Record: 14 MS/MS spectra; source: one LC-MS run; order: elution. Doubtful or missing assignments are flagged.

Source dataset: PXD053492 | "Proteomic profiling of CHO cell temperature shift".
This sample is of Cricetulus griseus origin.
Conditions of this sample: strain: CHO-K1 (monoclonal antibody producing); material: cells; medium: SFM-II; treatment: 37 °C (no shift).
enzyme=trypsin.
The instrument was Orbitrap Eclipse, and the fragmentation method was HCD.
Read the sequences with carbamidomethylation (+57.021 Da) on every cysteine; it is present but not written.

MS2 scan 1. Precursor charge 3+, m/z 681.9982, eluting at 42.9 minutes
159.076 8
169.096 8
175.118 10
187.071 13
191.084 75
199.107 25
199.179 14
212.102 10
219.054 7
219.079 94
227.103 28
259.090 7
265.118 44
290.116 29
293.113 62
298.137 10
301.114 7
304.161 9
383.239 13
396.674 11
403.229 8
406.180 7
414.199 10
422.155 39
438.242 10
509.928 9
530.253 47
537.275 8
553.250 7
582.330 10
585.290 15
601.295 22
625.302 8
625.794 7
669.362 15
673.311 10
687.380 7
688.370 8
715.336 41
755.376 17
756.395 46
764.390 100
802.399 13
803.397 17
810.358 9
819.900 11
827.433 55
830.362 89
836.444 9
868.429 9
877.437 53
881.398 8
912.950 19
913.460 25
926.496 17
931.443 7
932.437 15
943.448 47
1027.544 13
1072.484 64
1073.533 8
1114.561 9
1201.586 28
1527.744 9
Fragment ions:
191.08	a(2)
219.08	b(2)
290.12	b(3)
298.14	internal-APE
383.24	y(3)
414.20	internal-PTQS
582.33	y(5)
585.29	y(17)^3
669.36	y(6)
755.38	y(15)-H2O^2
756.40	y(7)
764.39	y(15)^2
819.90	y(16)-H2O^2
827.43	y(8)
868.43	y(17)-H2O^2
877.44	y(17)^2
912.95	y(18)^2
926.50	y(9)
1027.54	y(10)
1114.56	y(11)
1527.74	y(15)
Proposed peptide: SMAPEPTQSSTVASSAQHVK selected as M+1 (very strong)
PTMs: none; Chemical formula: C84H139N25O32S; Calculated monoisotopic mass: 2041.9739 Da; Residues whose order the peaks leave open: S1-M2, P4-E5, P6-S9, A16-Q17, H18-K20

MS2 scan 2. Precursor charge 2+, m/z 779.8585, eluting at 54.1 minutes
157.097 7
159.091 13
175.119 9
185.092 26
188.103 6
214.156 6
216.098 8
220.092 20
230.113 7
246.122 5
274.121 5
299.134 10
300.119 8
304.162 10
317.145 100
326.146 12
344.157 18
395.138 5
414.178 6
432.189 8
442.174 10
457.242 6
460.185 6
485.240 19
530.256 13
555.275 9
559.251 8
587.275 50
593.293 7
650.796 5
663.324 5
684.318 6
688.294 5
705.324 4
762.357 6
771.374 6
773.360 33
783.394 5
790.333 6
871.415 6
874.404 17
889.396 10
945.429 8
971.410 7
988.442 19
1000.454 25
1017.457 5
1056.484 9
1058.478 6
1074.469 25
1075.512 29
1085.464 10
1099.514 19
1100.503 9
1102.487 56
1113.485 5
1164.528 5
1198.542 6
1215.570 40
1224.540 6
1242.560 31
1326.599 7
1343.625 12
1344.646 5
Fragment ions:
159.09	imm. W
175.12	y(1)
188.10	a(2)
216.10	b(2)
230.11	internal-TQ
304.16	y(2)
326.15	b(3)-H2O
344.16	b(3)
457.24	b(4)
530.26	y(4)
587.28	y(5)
663.32	y(11)-H2O^2
773.36	y(6)
874.40	y(7)
971.41	y(8)-NH3
988.44	y(8)
1085.46	y(9)-NH3
1102.49	y(9)
1198.54	y(10)-NH3
1215.57	y(10)
1326.60	y(11)-NH3
1343.63	y(11)
Proposed peptide: NTQINNTWGPEER (very strong)
PTMs: none; Chemical formula: C65H99N21O24; Calculated monoisotopic mass: 1557.7172 Da; Error: -9.4 ppm; Residues whose order the peaks leave open: N1-T2, P10-E11

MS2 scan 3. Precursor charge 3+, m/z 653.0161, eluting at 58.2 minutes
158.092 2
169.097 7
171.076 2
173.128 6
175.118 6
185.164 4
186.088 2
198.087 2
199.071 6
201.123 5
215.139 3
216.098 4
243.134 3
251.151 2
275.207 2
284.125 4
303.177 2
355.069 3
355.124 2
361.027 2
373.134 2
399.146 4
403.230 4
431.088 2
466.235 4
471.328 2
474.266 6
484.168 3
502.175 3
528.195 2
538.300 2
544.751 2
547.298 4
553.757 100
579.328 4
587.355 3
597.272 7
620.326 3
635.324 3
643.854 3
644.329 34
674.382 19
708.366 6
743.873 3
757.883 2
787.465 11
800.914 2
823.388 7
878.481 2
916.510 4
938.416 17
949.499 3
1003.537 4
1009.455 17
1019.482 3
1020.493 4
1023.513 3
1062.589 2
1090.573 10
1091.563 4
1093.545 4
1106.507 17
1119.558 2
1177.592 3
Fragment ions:
158.09	y(1)-NH3
175.12	y(1)
303.18	y(2)
547.30	y(4)
1091.56	y(9)
Proposed peptide: LKDPEKGPAPTFQPFQR selected as M+1 (weak); KEVHLGACGALKNISFGR (very weak)
The evidence is split between these peptides.

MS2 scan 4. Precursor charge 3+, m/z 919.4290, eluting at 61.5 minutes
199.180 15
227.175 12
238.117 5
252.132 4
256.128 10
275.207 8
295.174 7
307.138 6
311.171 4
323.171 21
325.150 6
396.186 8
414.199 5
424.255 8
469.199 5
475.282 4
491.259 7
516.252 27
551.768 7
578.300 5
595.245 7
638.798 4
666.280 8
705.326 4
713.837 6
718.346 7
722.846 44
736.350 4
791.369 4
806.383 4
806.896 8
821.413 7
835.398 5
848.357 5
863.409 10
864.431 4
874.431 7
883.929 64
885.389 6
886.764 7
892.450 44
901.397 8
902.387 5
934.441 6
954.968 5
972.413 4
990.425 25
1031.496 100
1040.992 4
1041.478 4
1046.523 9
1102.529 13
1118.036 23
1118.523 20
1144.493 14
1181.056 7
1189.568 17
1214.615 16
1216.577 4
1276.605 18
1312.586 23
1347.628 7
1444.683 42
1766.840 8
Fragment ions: -
Proposed peptide: unknown

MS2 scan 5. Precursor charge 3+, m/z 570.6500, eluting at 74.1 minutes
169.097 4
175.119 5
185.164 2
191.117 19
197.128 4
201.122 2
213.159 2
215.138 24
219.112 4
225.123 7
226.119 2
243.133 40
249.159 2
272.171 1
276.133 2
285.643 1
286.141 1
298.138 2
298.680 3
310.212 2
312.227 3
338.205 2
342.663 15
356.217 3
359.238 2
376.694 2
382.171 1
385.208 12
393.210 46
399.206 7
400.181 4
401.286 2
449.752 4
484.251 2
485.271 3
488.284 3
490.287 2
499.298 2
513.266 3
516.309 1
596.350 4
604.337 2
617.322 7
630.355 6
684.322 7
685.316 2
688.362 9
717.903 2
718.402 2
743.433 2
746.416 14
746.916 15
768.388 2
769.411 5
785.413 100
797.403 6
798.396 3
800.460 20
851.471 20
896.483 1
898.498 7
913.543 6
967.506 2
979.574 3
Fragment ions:
175.12	y(1)
285.64	b(4)^2
342.66	b(5)^2
399.21	b(6)^2
401.29	y(3)
516.31	y(4)
630.36	y(5)
684.32	b(5)
743.43	y(6)
769.41	a(6)
797.40	b(6)
800.46	y(7)
913.54	y(8)
967.51	b(8)
Proposed peptide: FRHENIIGINDIIR (strong)
PTMs: none; Chemical formula: C76H124N24O21; Calculated monoisotopic mass: 1708.9373 Da; Error: -5.3 ppm; Residues whose order the peaks leave open: F1-E4

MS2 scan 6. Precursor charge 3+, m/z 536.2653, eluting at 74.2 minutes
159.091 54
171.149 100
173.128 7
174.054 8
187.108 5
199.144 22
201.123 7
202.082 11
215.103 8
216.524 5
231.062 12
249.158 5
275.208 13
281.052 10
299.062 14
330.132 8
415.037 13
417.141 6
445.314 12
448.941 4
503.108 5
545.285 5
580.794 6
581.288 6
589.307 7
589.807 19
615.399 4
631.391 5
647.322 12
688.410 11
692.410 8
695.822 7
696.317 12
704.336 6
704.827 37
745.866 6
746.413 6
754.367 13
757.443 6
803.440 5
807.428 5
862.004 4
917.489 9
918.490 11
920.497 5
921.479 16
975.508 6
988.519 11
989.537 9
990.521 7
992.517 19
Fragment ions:
159.09	imm. W
171.15	a(2)
187.11	internal-VD-CO
199.14	b(2)
215.10	internal-VD
231.06	internal-DD
275.21	y(2)
330.13	internal-VDD
445.31	y(4)
580.79	y(10)-H2O^2
581.29	y(10)-NH3^2
589.81	y(10)^2
631.39	y(5)
647.32	y(11)^2
688.41	y(6)
695.82	y(12)-H2O^2
696.32	y(12)-NH3^2
704.83	y(12)^2
754.37	y(13)^2
803.44	y(7)
917.49	y(8)
988.52	y(9)
Proposed peptide: VVDDW(+3.99)ANDGWGLKK (very weak); VVDDWANDGW(+3.99)GLKK (very weak)
The peaks do not settle the modification site.

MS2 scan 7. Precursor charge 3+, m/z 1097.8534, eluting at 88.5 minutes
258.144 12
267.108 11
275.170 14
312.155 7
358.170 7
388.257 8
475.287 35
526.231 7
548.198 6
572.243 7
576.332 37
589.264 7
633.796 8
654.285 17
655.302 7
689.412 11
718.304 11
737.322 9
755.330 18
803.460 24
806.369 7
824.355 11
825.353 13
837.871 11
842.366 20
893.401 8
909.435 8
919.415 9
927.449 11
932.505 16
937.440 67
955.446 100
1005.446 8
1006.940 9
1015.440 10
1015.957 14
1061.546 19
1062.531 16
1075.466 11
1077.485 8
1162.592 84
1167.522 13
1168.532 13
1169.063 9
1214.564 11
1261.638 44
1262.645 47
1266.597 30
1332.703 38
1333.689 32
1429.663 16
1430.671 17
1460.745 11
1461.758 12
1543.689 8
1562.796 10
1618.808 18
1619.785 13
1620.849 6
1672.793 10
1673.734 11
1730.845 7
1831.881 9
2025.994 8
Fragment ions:
258.14	y(2)-NH3
267.11	b(2)
275.17	y(2)
312.16	internal-PDV
388.26	y(3)
475.29	y(4)
526.23	b(5)
576.33	y(5)
589.26	internal-PDVYN
633.80	b(12)^2
654.29	b(6)
689.41	y(6)
718.30	internal-PDVYNE
737.32	b(7)-H2O
755.33	b(7)
803.46	y(7)
824.36	b(8)-H2O
825.35	b(8)-NH3
842.37	b(8)
927.45	a(9)
932.51	y(8)
937.44	b(9)-H2O
955.45	b(9)
1006.94	b(19)-H2O^2
1015.96	b(19)^2
1061.55	y(9)
1162.59	y(10)
1167.52	b(11)
1168.53	b(11) iso1
1169.06	y(21)^2
1266.60	b(12)
1332.70	y(12)
1429.66	b(13)
1430.67	b(13) iso1
1461.76	y(13)
1543.69	b(14)
1562.80	y(14)
1619.79	y(15)
1730.85	y(16)-H2O
2025.99	y(18)
Proposed peptide: HETASQTSLPDVYNEGTQ(+0.98)AVTEENITSLQK (moderate); HETASQTSLPDVYN(+0.98)EGTQAVTEENITSLQK (very weak)
The peaks do not settle the modification site.

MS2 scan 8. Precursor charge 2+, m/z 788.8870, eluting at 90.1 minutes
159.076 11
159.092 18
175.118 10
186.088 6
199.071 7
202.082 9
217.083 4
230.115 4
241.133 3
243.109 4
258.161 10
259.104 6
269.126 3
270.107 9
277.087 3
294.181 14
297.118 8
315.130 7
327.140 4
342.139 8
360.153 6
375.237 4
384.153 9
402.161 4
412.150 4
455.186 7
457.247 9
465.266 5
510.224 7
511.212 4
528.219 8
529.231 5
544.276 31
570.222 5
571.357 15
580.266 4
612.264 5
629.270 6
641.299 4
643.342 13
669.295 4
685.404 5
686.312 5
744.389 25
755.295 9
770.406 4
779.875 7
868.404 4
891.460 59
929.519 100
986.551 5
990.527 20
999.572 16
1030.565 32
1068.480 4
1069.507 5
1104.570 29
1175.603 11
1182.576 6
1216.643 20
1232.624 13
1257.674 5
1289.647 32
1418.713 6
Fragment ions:
159.08	b(2)
186.09	internal-AN
199.07	internal-SE-H2O
217.08	internal-SE
243.11	internal-GAN
270.11	b(3)-H2O
294.18	y(2)
315.13	internal-EGGA
384.15	b(5)-H2O
402.16	b(5)
455.19	b(6)-H2O
457.25	y(3)
544.28	y(4)
570.22	b(7)-NH3
643.34	y(5)
686.31	b(8)
744.39	y(6)
779.88	precursor-H2O^2
891.46	y(7)
990.53	y(8)
1104.57	y(9)
1175.60	y(10)
1232.62	y(11)
1289.65	y(12)
1418.71	y(13)
Proposed peptide: ASEGGANVFTVSYFK (very strong)
PTMs: none; Chemical formula: C72H105N17O23; Calculated monoisotopic mass: 1575.7569 Da; Error: +1.6 ppm; Residues whose order the peaks leave open: A1-S2, F14-K15

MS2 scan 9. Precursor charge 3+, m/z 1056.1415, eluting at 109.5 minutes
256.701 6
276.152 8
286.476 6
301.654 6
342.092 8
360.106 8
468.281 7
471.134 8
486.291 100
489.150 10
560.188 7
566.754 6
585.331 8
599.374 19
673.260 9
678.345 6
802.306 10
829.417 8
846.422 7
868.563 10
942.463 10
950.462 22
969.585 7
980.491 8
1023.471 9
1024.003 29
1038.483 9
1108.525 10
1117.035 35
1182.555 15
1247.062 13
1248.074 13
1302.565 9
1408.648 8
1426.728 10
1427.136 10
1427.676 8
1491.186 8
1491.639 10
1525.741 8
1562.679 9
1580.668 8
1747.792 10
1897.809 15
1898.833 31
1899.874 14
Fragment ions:
276.15	y(2)
342.09	internal-EDD-H2O
360.11	internal-EDD
468.28	y(4)-H2O
486.29	y(4)
599.37	y(5)
673.26	b(6)
802.31	b(7)
868.56	y(8)
950.46	y(17)^2
1024.00	y(18)^2
1108.53	y(19)-NH3^2
1117.04	y(19)^2
1182.56	y(20)^2
1247.06	y(21)^2
Proposed peptide: ALEDDEEMWFNEDDDEEGKAVVIPIEK selected as M+1 (strong)
PTMs: none; Chemical formula: C137H205N31O53S; Calculated monoisotopic mass: 3164.4020 Da; Residues whose order the peaks leave open: A1-E6, N11-K19, A20-V22, P24-I25, E26-K27

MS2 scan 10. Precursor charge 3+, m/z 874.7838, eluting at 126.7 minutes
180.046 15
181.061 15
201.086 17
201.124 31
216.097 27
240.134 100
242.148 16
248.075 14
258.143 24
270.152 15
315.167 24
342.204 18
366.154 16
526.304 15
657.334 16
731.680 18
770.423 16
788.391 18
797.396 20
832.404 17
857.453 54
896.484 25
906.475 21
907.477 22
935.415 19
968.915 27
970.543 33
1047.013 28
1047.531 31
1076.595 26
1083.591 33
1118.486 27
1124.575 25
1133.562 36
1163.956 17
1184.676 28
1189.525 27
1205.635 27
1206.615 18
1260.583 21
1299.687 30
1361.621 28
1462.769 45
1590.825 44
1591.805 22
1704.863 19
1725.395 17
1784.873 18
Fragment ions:
201.12	internal-VT
216.10	internal-GSA
240.13	b(3)-H2O
258.14	b(3)
526.30	y(4)
657.33	y(5)
770.42	y(6)
857.45	y(7)
970.54	y(8)
1047.53	y(19)^2
1124.58	y(21)-H2O^2
1133.56	y(21)^2
1184.68	y(10)
1299.69	y(11)
1462.77	y(12)
1591.81	y(13)
1704.86	y(14)
Proposed peptide: ASVVTASSGSALQ(+0.98)YDTLISLMEHLK (strong)
PTMs: deamidation on Q13; Chemical formula: C114H188N28O40S; Calculated monoisotopic mass: 2621.3258 Da; Error: +1.4 ppm; Residues whose order the peaks leave open: A1-V3, T5-A6, S7-A11, T16-L17, E22-K25

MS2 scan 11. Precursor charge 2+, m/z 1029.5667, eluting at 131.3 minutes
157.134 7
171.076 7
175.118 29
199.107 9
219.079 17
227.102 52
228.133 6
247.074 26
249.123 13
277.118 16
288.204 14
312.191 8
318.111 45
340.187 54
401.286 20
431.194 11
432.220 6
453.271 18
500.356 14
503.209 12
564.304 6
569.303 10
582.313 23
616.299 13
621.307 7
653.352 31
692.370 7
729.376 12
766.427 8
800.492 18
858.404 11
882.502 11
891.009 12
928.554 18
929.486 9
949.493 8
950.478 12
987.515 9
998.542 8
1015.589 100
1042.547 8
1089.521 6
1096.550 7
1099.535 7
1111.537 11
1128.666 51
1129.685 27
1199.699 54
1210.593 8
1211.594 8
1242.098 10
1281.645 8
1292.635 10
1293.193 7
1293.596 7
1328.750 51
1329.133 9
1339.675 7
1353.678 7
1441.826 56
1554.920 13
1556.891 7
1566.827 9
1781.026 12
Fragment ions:
175.12	y(1)
199.11	internal-EP-CO
227.10	internal-EP
249.12	a(2)
277.12	b(2)
288.20	y(2)
340.19	internal-PEI
401.29	y(3)
453.27	internal-PEIL
500.36	y(4)
503.21	b(4)
582.31	internal-PEILE
616.30	b(5)
653.35	internal-PEILEA
729.38	b(6)
800.49	y(7)
882.50	y(16)-NH3^2
891.01	y(16)^2
928.55	y(8)
1015.59	y(9)
1042.55	b(9)
1128.67	y(10)
1199.70	y(11)
1328.75	y(12)
1353.68	b(12)-H2O
1441.83	y(13)
1554.92	y(14)
1781.03	y(16)
Proposed peptide: FEPEILEAISQNSVVIIR selected as M+1 (very strong)
PTMs: none; Chemical formula: C93H153N23O29; Calculated monoisotopic mass: 2056.1205 Da; Residues whose order the peaks leave open: F1-E2, P3-E4, N12-V14

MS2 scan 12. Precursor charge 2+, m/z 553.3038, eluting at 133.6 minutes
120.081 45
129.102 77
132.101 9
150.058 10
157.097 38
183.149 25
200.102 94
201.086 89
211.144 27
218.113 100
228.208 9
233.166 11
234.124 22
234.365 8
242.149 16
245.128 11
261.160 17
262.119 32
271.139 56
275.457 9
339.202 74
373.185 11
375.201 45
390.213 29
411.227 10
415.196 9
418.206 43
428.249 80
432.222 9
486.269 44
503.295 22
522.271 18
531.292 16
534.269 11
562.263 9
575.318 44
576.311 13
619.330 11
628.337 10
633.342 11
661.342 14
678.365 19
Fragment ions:
120.08	imm. F
129.10	a(2)
157.10	b(2)
183.15	internal-PI-CO
200.10	y(2)-H2O
201.09	y(2)-NH3
211.14	internal-PI
218.11	y(2)
233.17	internal-FL-CO
234.12	internal-NF-CO
242.15	internal-IQ
245.13	internal-FP
261.16	internal-FL
262.12	internal-NF
271.14	b(3)
339.20	internal-PIQ
375.20	internal-NFL
390.21	a(4)
411.23	y(4)-NH3
418.21	b(4)
428.25	y(4)
486.27	internal-FPIQ
503.30	a(5)
522.27	internal-NFLF
531.29	b(5)
575.32	y(5)
678.37	b(6)
Proposed peptide: GVNFLFPIQA (very strong)
PTMs: none; Chemical formula: C54H80N12O13; Calculated monoisotopic mass: 1104.5968 Da; Error: -3.4 ppm; Residues whose order the peaks leave open: G1-V2, P7-I8, Q9-A10

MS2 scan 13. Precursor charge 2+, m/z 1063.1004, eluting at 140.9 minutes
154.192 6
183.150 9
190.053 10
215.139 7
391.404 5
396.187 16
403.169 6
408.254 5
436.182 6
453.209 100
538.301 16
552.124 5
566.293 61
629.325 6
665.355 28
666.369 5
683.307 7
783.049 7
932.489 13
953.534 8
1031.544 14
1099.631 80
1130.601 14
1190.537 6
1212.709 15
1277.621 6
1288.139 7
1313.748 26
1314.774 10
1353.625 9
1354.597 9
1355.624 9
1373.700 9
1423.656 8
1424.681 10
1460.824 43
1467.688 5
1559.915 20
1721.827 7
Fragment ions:
215.14	internal-TL
396.19	b(4)
436.18	b(5)-NH3
453.21	b(5)
566.29	b(6)
665.36	b(7)
1099.63	y(10)
1212.71	y(11)
1313.75	y(12)
1460.82	y(13)
1559.92	y(14)
Proposed peptide: LN(-17.03)GQGLVFTLPLTDQVSVIK (very weak); LNGQ(-17.03)GLVFTLPLTDQVSVIK (very weak)
The peaks do not settle the modification site.

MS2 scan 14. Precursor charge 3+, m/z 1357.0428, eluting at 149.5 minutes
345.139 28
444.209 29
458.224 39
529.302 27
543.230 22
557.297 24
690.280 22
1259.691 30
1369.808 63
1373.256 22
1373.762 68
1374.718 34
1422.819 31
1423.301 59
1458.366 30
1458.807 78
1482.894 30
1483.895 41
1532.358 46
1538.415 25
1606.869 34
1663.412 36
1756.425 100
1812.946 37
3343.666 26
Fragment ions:
345.14	internal-TDQ
444.21	b(4)
458.22	internal-TDQL
529.30	a(5)
557.30	b(5)
1259.69	y(22)^2
1369.81	y(12)
1373.76	y(24)^2
1423.30	y(25)^2
1458.81	y(26)^2
1482.89	y(13)
1483.90	y(13) iso1
1532.36	y(27)^2
1663.41	y(29)^2
1756.43	y(31)^2
1812.95	y(32)^2
Proposed peptide: VTDQLGEDFFAVDLEAFLQ(+0.98)EFGLLPEKEVLVLTSVR selected as M+1 (strong)
PTMs: deamidation on Q19; Chemical formula: C188H291N41O59; Calculated monoisotopic mass: 4067.1031 Da; Residues whose order the peaks leave open: V1-Q4, G6-E7, D8-F9, D13-L14, E15-L23, P25-R36